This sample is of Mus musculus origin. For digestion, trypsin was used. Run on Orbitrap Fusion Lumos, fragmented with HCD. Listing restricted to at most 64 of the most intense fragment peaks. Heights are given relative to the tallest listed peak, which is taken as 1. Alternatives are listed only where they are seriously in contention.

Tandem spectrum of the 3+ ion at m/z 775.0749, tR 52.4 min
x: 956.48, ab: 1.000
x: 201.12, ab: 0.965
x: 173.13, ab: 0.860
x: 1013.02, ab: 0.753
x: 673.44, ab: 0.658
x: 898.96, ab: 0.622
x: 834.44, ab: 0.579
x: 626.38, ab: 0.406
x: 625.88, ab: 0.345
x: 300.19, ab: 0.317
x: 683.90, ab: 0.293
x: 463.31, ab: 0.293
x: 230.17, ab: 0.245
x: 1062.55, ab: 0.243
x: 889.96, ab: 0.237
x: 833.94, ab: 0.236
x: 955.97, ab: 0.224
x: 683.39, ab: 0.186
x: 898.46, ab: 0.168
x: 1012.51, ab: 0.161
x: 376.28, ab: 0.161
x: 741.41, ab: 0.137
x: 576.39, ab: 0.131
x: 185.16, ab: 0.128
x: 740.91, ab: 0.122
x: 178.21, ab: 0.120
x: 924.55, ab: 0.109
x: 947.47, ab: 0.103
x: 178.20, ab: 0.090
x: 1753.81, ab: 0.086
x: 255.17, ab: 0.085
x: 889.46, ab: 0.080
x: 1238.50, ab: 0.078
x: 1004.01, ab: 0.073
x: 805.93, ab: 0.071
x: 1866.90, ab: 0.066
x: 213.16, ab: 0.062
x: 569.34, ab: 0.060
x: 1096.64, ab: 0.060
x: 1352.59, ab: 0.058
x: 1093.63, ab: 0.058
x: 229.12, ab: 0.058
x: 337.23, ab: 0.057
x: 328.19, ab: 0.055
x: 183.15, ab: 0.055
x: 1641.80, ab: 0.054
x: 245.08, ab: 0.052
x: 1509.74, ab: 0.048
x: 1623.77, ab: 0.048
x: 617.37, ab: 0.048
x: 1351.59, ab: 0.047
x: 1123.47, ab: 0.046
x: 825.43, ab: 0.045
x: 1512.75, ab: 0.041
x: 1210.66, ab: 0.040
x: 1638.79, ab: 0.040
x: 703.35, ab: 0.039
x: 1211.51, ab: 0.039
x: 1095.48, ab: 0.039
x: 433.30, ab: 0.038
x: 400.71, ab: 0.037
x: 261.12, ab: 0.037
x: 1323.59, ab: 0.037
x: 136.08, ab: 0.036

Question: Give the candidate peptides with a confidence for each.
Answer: SLVIDEGEDDLGRGGHPLSK[+229.1629] [0.99]

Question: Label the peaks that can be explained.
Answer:
| m/z | ion |
|---|---|
| 173.13 | a2 |
| 185.16 | internal-LV-CO |
| 201.12 | b2 |
| 213.16 | internal-LV |
| 229.12 | internal-ID |
| 230.17 | cleaved tag |
| 245.08 | internal-DE |
| 300.19 | b3 |
| 328.19 | internal-VID |
| 337.23 | y4^2 |
| 376.28 | y1 |
| 463.31 | y2 |
| 569.34 | y9^2 |
| 576.39 | y3 |
| 617.37 | y10-NH3^2 |
| 625.88 | y10^2 |
| 626.38 | y10^2+i |
| 673.44 | y4 |
| 683.39 | y11^2 |
| 683.90 | y11^2+i |
| 740.91 | y12^2 |
| 741.41 | y12^2+i |
| 825.43 | y14-NH3^2 |
| 833.94 | y14^2 |
| 889.46 | y15-H2O^2 |
| 889.96 | y15-NH3^2 |
| 898.46 | y15^2 |
| 924.55 | y7 |
| 947.47 | y16-NH3^2 |
| 955.97 | y16^2 |
| 1004.01 | y17-NH3^2 |
| 1012.51 | y17^2 |

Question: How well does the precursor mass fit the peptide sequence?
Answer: Since the calculated m/z is 775.0746, the error works out to +0.4 ppm.

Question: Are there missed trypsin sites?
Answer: Yes; the enzyme missed 1, after R13.